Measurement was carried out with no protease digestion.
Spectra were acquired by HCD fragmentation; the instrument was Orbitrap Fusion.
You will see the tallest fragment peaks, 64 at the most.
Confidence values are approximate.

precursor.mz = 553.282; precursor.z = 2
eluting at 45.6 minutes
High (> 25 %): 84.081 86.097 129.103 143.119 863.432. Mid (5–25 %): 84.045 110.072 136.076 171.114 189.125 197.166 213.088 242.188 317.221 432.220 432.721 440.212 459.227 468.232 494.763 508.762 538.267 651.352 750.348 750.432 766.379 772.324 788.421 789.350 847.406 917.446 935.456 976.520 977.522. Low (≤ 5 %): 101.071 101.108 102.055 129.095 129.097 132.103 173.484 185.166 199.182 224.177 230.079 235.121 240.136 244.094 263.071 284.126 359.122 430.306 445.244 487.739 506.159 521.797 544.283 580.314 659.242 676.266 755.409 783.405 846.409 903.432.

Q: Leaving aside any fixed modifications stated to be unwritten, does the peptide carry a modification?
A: Yes, it has oxidation on M3.

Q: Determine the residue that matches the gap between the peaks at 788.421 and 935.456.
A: It works out to 147.035, which fits methionine (M) with oxidation (residue mass 147.035).

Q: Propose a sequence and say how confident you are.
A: GLM[Oxidation]DNEIKVA [very high]

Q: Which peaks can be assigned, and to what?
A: 84.05 (imm(E-H2O)); 84.08 (imm(K-NH3)); 86.10 (imm(L/I)); 101.11 (imm(K)); 102.06 (imm(E)); 143.12 (a2); 171.11 (b2); 189.13 (y2); 317.22 (y3); 359.12 (internal DNE); 430.31 (y4); 459.23 (b8^2); 468.23 (y8^2); 506.16 (internal M[Oxidation]DNE); 508.76 (b9^2); 544.28 (precursor-H2O^2); 659.24 (b6-NH3); 676.27 (b6); 772.32 (b7-NH3); 788.42 (y7); 789.35 (b7); 917.45 (b8); 935.46 (y8)
Likely interfering peptide: KLPDAYERL, 2+, precursor 552.81. Ions: 132.10 (y1); 242.19 (b2); 580.31 (y4); 651.35 (y5); 766.38 (y6); 863.43 (y7); 976.52 (y8)